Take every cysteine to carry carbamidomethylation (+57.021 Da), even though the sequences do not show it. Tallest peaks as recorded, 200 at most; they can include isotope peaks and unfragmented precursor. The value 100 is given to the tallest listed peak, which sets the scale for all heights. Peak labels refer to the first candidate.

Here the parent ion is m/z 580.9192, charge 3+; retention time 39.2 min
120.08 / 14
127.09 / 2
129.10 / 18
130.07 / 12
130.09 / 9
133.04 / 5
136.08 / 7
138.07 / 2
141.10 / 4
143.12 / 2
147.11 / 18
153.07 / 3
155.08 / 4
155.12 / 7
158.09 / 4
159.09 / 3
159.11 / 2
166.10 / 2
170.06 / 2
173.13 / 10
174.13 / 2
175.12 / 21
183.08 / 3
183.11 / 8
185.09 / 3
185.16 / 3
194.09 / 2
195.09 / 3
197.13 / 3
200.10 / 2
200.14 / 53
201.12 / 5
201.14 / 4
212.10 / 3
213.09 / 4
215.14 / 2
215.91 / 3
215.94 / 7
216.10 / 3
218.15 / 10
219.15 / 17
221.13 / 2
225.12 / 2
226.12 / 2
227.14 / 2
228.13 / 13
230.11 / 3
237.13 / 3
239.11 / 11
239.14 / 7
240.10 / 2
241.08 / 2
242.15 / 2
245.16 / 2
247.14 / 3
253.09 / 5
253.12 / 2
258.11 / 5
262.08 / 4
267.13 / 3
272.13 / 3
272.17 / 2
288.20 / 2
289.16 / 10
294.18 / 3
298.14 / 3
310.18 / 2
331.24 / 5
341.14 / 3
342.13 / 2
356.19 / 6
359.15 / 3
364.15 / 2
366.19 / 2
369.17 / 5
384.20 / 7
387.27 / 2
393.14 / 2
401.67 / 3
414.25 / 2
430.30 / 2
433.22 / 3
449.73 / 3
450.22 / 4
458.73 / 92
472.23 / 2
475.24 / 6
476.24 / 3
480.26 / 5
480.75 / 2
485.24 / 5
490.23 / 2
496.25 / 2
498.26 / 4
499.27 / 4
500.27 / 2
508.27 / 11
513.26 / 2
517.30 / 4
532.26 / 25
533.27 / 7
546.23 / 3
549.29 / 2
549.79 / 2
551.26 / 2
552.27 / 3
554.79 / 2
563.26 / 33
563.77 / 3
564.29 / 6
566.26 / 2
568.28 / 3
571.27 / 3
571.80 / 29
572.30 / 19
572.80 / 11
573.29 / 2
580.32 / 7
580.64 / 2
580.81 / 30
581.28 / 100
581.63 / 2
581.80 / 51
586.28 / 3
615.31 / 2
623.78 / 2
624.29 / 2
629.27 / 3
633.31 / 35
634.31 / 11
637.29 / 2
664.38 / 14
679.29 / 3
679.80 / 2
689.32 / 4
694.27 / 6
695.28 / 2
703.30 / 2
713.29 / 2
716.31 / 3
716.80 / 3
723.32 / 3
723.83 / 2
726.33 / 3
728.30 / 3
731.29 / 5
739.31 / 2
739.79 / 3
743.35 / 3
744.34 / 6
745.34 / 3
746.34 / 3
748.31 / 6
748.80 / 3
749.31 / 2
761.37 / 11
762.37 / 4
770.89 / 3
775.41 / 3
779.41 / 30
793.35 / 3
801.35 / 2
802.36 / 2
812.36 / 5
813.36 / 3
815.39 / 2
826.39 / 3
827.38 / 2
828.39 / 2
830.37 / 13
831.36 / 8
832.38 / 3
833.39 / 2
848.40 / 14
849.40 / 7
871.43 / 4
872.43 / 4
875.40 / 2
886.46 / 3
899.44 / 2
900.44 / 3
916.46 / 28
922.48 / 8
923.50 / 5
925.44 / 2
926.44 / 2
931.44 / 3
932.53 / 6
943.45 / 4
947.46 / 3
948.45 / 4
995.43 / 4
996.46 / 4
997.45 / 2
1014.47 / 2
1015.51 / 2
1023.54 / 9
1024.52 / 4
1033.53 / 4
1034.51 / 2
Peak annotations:
175.12 → y1 +R
289.16 → y2 +N
475.24 → y3 +W
532.26 → y4 +G
633.31 → y5 +T
761.37 → y6 +Q
848.40 → y7 +S
995.43 → y8 +M[+15.9949]
228.13 → b2 +NI
356.19 → b3 +Q
485.24 → b4 +E
586.28 → b5 +T
158.09 → y1-NH3
272.13 → y2-NH3
743.35 → y6-H2O
744.34 → y6-NH3
931.44 → y8-CH4SO
748.31 → y12-H2O^2+
748.80 → y12-NH3^2+
568.28 → b5-H2O
728.30 → b6-H2O
200.14 → a2
341.14 → int. QET-H2O
359.15 → int. QET
133.04 → imm C(cam)
159.09 → imm W
201.14 → a2 isotope
476.24 → y3 isotope
533.27 → y4 isotope
634.31 → y5 isotope
745.34 → y6-NH3 isotope
762.37 → y6 isotope
849.40 → y7 isotope
Leading candidate: NIQETCM[+15.9949]SQTGWNR (secure, 99%)
PTMs: oxidation on M7; Formula: C69H109N23O26S2; Theoretical neutral mass: 1739.7356 Da; Backbone bonds with an ion: 12 of 13; Neutral mass: 1739.736 Da

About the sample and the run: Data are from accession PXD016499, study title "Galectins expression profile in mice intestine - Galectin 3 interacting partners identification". The biological material was derived from Mus musculus. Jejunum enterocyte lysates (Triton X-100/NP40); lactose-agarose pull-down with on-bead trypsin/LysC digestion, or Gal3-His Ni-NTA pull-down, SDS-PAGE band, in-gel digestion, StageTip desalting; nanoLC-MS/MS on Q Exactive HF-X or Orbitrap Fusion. Recorded for this sample: strain: C57BL/6; material: jejunum enterocytes. Protein cleavage by trypsin. Ion dissociation was performed by HCD.